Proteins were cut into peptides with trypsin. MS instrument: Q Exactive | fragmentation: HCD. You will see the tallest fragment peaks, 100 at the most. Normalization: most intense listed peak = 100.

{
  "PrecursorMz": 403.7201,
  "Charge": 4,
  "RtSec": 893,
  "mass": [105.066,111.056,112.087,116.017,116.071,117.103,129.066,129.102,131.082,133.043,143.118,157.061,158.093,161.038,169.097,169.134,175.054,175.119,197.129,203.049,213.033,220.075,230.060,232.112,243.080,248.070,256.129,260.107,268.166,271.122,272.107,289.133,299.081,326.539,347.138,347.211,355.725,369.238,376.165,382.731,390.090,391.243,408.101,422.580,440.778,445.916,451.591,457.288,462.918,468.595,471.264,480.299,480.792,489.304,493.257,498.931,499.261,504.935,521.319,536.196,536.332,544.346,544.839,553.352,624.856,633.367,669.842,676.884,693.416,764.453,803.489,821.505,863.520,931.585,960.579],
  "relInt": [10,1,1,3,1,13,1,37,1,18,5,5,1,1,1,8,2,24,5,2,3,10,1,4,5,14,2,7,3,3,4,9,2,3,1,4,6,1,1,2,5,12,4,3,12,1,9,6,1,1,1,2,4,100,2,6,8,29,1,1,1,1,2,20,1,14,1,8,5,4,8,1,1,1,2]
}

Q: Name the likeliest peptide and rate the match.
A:
1. VC(cam)SC(cam)KPVAPRPGKR | very high, 99%

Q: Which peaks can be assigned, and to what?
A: 112.087 -> immonium R-NH3, 133.043 -> immonium C(cam), 158.093 -> y1-NH3, 169.097 -> internal-AP, 169.134 -> internal-PV-CO, 175.119 -> y1, 197.129 -> internal-PV, 220.075 -> internal-C(cam)S-CO, 230.060 -> internal-C(cam)S-H2O, 232.112 -> a2, 248.070 -> internal-C(cam)S, 260.107 -> b2, 268.166 -> internal-PVA, 289.133 -> internal-C(cam)K, 326.539 -> y9+++, 347.138 -> b3, 347.211 -> y6-NH3++, 355.725 -> y6++, 369.238 -> y10+++, 376.165 -> internal-SC(cam)K, 382.731 -> y7-NH3++, 390.090 -> internal-C(cam)SC(cam)-H2O, 391.243 -> y7++, 408.101 -> internal-C(cam)SC(cam), 422.580 -> y11+++, 440.778 -> y8++, 451.591 -> y12+++, 457.288 -> y4, 480.792 -> y9-NH3++, 489.304 -> y9++, 504.935 -> y13+++, 521.319 -> internal-PVAPR, 536.196 -> internal-C(cam)SC(cam)K, 536.332 -> internal-PRPGK, 544.839 -> y10-NH3++, 553.352 -> y10++, 624.856 -> y11-NH3++, 633.367 -> y11++, 676.884 -> y12++, 693.416 -> y6-NH3, 764.453 -> y7-NH3, 863.520 -> y8-NH3, 960.579 -> y9-NH3

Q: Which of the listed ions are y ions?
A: y1, y4, y6, y7, y8, y9, y10, y11, y12 and y13.

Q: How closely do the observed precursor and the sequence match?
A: Expected m/z 403.7197; deviation +1.0 ppm.